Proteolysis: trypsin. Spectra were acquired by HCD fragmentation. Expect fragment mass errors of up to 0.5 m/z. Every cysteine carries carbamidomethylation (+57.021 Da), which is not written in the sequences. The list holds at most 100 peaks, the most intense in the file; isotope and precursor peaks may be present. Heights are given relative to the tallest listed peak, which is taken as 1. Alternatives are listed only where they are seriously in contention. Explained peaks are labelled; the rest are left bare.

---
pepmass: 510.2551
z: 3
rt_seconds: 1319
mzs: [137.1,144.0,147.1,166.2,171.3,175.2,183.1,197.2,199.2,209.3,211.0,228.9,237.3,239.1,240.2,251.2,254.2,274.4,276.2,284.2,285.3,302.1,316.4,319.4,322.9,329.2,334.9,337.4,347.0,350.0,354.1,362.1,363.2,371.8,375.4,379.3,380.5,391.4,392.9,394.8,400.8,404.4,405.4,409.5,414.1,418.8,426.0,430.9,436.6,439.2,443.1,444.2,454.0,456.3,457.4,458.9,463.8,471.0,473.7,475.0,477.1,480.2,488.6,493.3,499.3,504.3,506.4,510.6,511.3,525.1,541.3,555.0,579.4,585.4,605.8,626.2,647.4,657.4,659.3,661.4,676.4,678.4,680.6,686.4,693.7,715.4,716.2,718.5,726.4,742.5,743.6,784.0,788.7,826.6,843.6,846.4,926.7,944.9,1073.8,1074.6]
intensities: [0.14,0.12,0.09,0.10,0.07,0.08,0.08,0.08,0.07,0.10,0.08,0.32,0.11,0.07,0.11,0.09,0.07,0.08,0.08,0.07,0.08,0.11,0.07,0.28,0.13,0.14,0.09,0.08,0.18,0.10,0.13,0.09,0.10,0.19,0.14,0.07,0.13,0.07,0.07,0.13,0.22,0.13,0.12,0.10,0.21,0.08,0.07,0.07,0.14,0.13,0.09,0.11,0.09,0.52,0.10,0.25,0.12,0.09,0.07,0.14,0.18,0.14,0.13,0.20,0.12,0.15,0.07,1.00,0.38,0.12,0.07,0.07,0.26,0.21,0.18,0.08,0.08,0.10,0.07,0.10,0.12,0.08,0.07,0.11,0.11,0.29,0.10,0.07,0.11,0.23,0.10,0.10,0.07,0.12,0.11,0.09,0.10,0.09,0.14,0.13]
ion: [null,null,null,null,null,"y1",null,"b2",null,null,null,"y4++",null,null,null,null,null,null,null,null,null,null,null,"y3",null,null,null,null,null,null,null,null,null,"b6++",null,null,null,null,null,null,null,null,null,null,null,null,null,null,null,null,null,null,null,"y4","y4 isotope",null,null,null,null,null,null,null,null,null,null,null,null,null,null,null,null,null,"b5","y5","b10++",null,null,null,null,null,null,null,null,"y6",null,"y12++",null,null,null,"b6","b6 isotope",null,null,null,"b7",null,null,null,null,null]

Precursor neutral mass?
It comes to 1527.743 Da, via (m/z − 1.00728) × 3.

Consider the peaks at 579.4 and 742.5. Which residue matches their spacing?
Peak-to-peak difference 163.1; matches tyrosine (Y), residue mass 163.1.

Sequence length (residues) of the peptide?
It contains 13 residues.

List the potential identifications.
{"VPRPEYTTEHSGR": 0.99}

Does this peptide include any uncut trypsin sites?
None present.

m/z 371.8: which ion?
m/z 371.8 is due to b6++, that is, the first 6 residues (VPRPEY), charge 2+.

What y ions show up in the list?
y1, y3, y4, y5, y6 and y12.

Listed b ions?
b2, b5, b6, b7 and b10.